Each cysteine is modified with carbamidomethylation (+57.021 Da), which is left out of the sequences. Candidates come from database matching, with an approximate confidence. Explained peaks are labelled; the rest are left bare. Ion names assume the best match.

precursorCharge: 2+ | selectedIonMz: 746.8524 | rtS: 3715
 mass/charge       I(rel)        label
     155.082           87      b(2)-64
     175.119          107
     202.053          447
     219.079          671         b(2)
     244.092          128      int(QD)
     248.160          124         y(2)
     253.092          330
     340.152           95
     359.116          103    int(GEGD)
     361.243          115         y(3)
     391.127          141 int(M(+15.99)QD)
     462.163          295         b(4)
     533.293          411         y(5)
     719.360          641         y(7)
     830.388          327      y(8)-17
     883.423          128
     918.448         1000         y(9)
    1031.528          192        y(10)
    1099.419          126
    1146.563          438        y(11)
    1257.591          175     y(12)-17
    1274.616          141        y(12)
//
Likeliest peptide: AM(+15.99)QDIAQGEGDLTK (0.99)
Chemical formula: C60H101N17O25S
Theoretical neutral mass: 1491.6875 Da
Precursor mass error: +1.8 ppm
Cleavages seen: 8 of 13
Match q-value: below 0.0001
Measured neutral mass: 1491.690 Da
Residues the ladder does not order: A1-M2, A6-Q7, G8-E9, G10-D11, T13-K14

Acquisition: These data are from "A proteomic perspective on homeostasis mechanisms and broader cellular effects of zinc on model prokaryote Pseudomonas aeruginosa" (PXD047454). The sample derives from Pseudomonas aeruginosa PAO1. Sample conditions: material: cells; medium: M9 minimal medium; time: 16 h (mid-log phase). The digesting enzyme was trypsin. Run on Q Exactive.